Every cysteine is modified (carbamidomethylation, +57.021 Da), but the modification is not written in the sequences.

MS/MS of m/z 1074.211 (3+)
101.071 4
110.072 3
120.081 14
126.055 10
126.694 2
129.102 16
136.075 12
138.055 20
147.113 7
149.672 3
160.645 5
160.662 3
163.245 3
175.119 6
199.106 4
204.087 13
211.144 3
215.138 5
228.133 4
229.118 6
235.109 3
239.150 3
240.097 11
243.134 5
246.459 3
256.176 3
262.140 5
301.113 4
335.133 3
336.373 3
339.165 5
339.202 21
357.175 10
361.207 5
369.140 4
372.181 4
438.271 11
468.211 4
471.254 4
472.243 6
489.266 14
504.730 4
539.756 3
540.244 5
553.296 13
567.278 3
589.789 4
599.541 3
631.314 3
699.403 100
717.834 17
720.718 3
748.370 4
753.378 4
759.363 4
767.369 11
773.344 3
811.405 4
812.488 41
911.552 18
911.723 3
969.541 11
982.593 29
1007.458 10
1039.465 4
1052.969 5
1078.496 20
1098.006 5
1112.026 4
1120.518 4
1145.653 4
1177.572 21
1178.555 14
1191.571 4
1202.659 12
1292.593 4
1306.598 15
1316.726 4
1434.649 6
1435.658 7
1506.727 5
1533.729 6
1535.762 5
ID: VRYPDFNDAVEQVLEENGYAVLPIQVDK
Confidence: 99%
Modified residues: none
Chemical formula: C145H222N36O47
Calculated monoisotopic mass: 3219.6088 Da
From protein: Dynein axonemal heavy chain 10 (DNAH10, Q8IVF4)
Position in protein: 2068-2095
Measured neutral mass: 3219.611 Da
Residues whose order the peaks leave open: V1-R2, Y3-D5, F6-D8, L14-E16, N17-G18, P23-I24
Fragment annotation:
immonium Q: 101.071
b2-NH3++: 120.081
y1-H2O: 129.102
immonium Y: 136.075
y1: 147.113
internal-LP: 211.144
internal-LE-CO: 215.138
internal-QV: 228.133
internal-VE: 229.118
internal-YA: 235.109
b2-NH3: 239.150
internal-LE: 243.134
b2: 256.176
y2: 262.140
internal-NDA: 301.113
internal-NGY: 335.133
internal-VEQ-H2O: 339.165
internal-PIQ: 339.202
internal-VEQ: 357.175
y3: 361.207
internal-PIQV: 438.271
y4-H2O: 471.254
y4-NH3: 472.243
y4: 489.266
b9++: 539.756
internal-PIQVD: 553.296
b5: 631.314
y6: 699.403
b12++: 717.834
b13++: 767.369
y7: 812.488
y8: 911.552
y9: 982.593
b8: 1007.458
b9: 1078.496
y10: 1145.653
b10: 1177.572
b11: 1306.598
y12: 1316.726
b12: 1434.649
b12 13C: 1435.658
b13: 1533.729

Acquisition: The analysed material came from Homo sapiens. The sample: material: ejaculated spermatozoa. Cleaved with trypsin. Fragmentation was carried out by HCD.